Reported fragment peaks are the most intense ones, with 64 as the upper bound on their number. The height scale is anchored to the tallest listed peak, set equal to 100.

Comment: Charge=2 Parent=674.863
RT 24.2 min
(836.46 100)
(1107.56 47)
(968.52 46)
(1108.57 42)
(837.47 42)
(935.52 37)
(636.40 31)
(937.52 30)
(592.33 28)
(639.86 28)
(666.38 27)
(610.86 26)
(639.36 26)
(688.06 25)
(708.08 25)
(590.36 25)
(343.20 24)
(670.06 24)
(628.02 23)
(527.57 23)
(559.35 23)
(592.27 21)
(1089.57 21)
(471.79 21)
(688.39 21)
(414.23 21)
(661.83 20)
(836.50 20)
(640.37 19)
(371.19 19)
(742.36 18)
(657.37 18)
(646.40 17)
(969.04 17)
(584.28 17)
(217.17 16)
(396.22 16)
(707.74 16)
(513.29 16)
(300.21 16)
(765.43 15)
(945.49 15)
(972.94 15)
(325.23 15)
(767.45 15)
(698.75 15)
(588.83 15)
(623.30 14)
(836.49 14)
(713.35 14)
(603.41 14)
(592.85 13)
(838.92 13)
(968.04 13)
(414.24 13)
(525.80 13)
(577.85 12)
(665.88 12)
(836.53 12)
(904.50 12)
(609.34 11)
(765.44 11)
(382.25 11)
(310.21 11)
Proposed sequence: AGLGDVAEVRKSF
Confidence: 0.99
Elemental formula: C59H97N17O19
Calculated monoisotopic mass: 1347.7147 Da
Cleavages seen: 9 of 12
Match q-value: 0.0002
From protein: Glycogen phosphorylase, brain form (PYGB, P11216)
Residues: 20-32
Species: Homo sapiens
Precursor neutral mass: 1347.711 Da
Fragment ions:
636.40 y5
765.43 y6
836.46 y7
935.52 y8
525.80 y9^2
1107.56 y10
610.86 y11^2
639.36 y12^2
414.23 b5
513.29 b6
584.28 b7
713.35 b8
968.52 b10
1089.57 y10-H2O
396.22 b5-H2O
665.88 precursor-H2O^2
1108.57 y10 isotope

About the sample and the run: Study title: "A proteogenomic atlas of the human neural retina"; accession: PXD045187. Sample: Homo sapiens. Proteolytic enzyme: chymotrypsin. The peptides were measured on timsTOF Pro 2. Fragment tolerance: 0.5 m/z.